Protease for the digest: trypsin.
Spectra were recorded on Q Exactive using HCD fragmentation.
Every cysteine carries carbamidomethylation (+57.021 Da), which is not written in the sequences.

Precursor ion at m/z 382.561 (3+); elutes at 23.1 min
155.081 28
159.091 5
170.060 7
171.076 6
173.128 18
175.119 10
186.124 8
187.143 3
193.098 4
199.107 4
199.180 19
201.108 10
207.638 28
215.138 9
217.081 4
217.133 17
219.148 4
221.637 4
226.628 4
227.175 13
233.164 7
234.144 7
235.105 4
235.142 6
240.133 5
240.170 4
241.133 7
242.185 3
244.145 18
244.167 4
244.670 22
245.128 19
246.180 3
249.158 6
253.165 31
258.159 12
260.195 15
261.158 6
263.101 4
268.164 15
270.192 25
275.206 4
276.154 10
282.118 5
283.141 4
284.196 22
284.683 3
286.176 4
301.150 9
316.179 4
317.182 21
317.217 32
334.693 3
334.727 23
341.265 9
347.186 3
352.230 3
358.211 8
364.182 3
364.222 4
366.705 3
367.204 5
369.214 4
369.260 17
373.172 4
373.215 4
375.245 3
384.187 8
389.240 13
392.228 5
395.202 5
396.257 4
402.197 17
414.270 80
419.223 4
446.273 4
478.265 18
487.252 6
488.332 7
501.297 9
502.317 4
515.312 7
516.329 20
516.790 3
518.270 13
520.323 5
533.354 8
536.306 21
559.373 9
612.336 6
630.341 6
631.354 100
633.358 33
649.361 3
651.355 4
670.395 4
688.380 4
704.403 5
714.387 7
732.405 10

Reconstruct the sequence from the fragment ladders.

Since the precursor at m/z 382.561 has charge 3+, its neutral mass is 1144.661 Da.

From a start of water plus a proton (19.018), the y ions read from the C-terminal end:
y2 260.195: +241.177 = a gap that may be K + L/I (this step gives no order)
y3 317.217: +57.022 = G
y4 414.270: +97.053 = P
y5 515.312: +101.042 = T
y6 630.341: +115.029 = D
From the last y ion to the intact peptide (MH+): 515.33 = a gap, not read here

Reading the b ions from the N-terminus, with a proton (1.007) as the start:
b2 270.192: +269.185 = a gap that may be L/I + R (this step gives no order)
b3 369.260: +99.068 = V
b4 516.329: +147.069 = F
b5 631.354: +115.025 = D
b6 732.405: +101.051 = T

That gives <269.185>VFDTPG<241.177>; these steps do not settle the rest.

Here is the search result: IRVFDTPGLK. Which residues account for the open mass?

IR accounts for the 269.185 gap (calc. 269.185).
LK accounts for the 241.177 gap (calc. 241.179).
The whole peptide comes to 1144.660 Da, against 1144.661 measured.

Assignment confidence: firm
Matched peaks: 260.195: y2+, 317.217: y3+, 414.270: y4+, 207.638: y4++, 515.312: y5+, 258.159: y5++, 630.341: y6+, 516.790: y9++, 270.192: b2+, 369.260: b3+, 516.329: b4+, 631.354: b5+, 316.179: b5++, 732.405: b6+, 366.705: b6++, 242.185: y2-H2O+, 396.257: y4-H2O+, 249.158: y5-H2O++, 612.336: y6-H2O+, 253.165: b2-NH3+, 352.230: b3-NH3+, 714.387: b6-H2O+, 341.265: a3+, 488.332: a4+, 704.403: a6+, 268.164: int. PGL, 369.214: int. TPGL, 518.270: int. RVFD